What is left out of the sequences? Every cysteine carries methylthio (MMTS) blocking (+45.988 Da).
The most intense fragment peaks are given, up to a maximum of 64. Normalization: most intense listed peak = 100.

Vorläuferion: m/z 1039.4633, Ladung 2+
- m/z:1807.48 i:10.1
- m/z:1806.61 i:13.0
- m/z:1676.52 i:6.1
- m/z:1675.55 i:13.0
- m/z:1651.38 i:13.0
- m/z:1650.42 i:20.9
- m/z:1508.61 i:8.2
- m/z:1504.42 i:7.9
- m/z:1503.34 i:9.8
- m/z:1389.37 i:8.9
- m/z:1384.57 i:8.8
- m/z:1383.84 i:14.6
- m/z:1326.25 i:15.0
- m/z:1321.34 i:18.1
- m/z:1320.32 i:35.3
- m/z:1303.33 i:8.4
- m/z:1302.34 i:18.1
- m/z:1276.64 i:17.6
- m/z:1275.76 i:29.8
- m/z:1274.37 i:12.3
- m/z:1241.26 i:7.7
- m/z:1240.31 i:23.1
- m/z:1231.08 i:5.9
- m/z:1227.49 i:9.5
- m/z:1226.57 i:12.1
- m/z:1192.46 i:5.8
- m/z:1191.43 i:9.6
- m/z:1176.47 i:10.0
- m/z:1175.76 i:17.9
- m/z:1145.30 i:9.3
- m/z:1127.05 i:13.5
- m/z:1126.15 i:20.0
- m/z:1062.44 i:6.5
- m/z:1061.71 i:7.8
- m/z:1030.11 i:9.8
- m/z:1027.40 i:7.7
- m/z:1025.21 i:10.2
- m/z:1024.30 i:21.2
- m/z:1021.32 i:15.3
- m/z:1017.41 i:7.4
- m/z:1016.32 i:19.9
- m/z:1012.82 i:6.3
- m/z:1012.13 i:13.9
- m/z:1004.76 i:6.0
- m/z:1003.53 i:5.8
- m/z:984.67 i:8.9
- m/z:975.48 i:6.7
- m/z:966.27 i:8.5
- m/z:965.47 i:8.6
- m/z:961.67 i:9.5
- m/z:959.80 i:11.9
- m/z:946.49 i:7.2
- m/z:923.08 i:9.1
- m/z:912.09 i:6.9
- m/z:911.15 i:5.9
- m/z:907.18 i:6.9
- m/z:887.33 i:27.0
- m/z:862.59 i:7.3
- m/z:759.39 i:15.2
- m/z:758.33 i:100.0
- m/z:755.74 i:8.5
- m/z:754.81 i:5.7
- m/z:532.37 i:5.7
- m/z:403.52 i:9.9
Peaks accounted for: 758.33 y6; 887.33 y7; 1016.32 y8; 1145.30 y9; 1274.37 y10; 1389.37 y11; 1503.34 y12; 1650.42 y13; 946.49 y16^2+; 1062.44 b10; 1191.43 b11; 1320.32 b12; 1675.55 b15; 1806.61 b16; 1302.34 b12-H2O; 759.39 y6 isotope; 1017.41 y8 isotope; 1192.46 b11 isotope; 1303.33 b12-H2O isotope; 1321.34 b12 isotope; 1504.42 y12 isotope; 1651.38 y13 isotope; 1676.52 b15 isotope; 1807.48 b16 isotope
Candidates:
  SVAAVFNDEEEEPEEMPR | 90%
PTMs: none
Precursor error: +8.4 ppm
Share of listed intensity explained: 48%
Backbone bonds with an ion: 11 of 17
Species: Bemisia tabaci
Neutral mass: 2076.912 Da

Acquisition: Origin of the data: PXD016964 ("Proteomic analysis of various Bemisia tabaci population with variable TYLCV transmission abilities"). The sample is from Bemisia tabaci. Whole-body proteomes of nine laboratory-reared whitefly populations from two cryptic species (MEAM1 and MED) differing in their ability to transmit Tomato yellow leaf curl virus were compared. The aim was to find insect and bacterial symbiont proteins associated with efficient virus transmission, with three biological and three technical replicates per population. Experimental condition: material: whole adult insects; medium: cotton seedlings. Proteolysis was carried out with trypsin. MS instrument: LTQ Orbitrap Velos. Fragments were measured at unit resolution, so match them within 0.5 m/z.